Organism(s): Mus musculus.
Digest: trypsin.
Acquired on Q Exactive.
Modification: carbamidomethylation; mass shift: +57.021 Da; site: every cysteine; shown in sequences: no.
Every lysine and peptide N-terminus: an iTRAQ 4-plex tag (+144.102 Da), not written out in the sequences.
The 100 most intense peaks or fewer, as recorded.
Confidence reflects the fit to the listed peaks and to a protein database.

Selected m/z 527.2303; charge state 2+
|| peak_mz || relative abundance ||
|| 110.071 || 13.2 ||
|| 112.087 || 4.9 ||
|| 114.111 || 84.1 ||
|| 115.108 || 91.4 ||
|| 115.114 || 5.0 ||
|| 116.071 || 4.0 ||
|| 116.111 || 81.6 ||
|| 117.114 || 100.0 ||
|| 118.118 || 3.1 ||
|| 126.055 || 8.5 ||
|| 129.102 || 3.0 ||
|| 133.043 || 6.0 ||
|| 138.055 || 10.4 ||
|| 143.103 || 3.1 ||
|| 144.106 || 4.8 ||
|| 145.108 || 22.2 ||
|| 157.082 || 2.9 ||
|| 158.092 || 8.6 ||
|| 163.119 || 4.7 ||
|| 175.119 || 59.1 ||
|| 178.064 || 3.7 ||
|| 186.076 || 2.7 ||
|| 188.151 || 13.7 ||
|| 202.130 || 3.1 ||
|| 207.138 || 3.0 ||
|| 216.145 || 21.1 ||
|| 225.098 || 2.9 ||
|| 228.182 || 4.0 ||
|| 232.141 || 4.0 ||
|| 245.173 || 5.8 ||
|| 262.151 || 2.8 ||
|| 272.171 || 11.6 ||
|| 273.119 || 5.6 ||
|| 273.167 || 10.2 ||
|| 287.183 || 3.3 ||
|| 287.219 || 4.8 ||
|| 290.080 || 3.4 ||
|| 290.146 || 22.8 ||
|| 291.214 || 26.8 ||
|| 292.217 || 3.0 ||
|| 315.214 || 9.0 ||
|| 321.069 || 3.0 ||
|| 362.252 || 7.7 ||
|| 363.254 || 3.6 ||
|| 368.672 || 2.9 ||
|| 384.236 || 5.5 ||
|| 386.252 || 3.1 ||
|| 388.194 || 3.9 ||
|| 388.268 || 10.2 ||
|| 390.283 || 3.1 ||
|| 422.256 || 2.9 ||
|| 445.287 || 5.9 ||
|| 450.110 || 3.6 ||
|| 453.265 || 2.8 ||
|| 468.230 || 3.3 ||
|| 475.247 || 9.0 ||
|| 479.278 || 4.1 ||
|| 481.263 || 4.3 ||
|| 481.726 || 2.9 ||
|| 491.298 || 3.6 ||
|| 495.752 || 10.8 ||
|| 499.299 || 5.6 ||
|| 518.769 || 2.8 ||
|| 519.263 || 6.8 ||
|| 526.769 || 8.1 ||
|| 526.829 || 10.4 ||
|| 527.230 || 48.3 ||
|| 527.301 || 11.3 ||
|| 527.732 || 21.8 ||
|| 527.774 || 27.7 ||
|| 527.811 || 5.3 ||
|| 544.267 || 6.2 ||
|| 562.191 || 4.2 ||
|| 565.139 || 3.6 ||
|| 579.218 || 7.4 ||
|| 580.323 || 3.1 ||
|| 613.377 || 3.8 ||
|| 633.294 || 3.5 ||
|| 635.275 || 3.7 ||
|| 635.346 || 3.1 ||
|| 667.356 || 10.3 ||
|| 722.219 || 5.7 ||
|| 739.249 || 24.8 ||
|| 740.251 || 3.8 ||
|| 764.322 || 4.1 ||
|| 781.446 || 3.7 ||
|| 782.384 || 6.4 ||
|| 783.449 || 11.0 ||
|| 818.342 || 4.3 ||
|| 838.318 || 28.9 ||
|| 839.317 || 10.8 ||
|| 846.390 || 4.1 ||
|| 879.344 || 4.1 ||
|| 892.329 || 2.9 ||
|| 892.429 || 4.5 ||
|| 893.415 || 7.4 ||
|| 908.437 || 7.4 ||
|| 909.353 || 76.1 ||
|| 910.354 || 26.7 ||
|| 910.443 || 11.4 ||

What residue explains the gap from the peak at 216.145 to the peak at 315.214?
Delta = 99.069; match: valine (V) (residue mass 99.068).

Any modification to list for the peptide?
No, none.

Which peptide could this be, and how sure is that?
{"AVCCEDR": "99%"}

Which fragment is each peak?
- 117.114: reporter ion
- 115.108: reporter ion
- 114.111: reporter ion
- 116.111: reporter ion
- 175.119: y1
- 527.230: precursor^2
- 838.318: y6
- 739.249: y5
- 290.146: y2
- 145.108: intact tag
- 527.732: precursor^2 M+1
- 216.145: b1
- 188.151: a1
- 839.317: y6 M+1
- 475.247: b3
- 315.214: b2
- 158.092: y1-17
- 579.218: y4
- 133.043: imm. C(cam)
- 722.219: y5-17
- 273.119: y2-17
- 115.114: reporter ion
- 112.087: imm. R-17
- 287.219: a2
- 562.191: y4-17
- 879.344: b6
- 764.322: b5
- 740.251: y5 M+1
- 635.275: b4
- 565.139: int(CCED)
- 450.110: int(CCE)
- 118.118: reporter ion M+1

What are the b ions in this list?
b1, b2, b3, b4, b5 and b6.

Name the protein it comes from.
Progranulin (Grn, P28798), residues 470 to 476.